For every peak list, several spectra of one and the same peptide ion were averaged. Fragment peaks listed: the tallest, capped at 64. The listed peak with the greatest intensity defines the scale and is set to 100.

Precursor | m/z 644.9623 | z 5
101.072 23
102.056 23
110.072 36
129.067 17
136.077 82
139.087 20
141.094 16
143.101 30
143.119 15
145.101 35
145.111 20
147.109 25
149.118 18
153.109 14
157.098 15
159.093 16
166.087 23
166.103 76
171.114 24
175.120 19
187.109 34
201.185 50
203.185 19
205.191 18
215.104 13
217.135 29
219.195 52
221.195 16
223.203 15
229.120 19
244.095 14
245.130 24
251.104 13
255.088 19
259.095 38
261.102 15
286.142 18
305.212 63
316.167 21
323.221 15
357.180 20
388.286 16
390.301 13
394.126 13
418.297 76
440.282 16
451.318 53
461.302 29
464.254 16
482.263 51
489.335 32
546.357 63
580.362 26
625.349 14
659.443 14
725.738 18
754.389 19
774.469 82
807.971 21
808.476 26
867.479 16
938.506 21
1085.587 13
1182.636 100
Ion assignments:
- 175.120: y1
- 166.103: y4^3
- 625.349: y5
- 754.389: y6
- 867.479: y7
- 938.506: y8
- 1085.587: y9
- 1182.636: y10
- 807.971: y11^2
- 418.297: b1
- 489.335: b2
- 546.357: b3
- 659.443: b4
- 774.469: b5
- 390.301: a1
- 244.095: internal GAD
- 286.142: internal GLD
- 316.167: internal PFA
- 357.180: internal AGLD
- 394.126: internal DDY
- 102.056: immonium E
- 110.072: immonium H
- 136.077: immonium Y
- 305.212: tag ion
- 808.476: y11^2 iso1
Sequence: [iTRAQ8plex]-IAGLDVGADDYLVK[iTRAQ8plex]PFALEELHAR (0.99)
Formula: C133[13C]14H234N36[15N]2O42; Monoisotopic mass: 3219.7753 Da; Intensity explained: 49%; Backbone bonds with an ion: 14 of 23

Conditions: Sample organism: Escherichia coli. Fragmentation: HCD.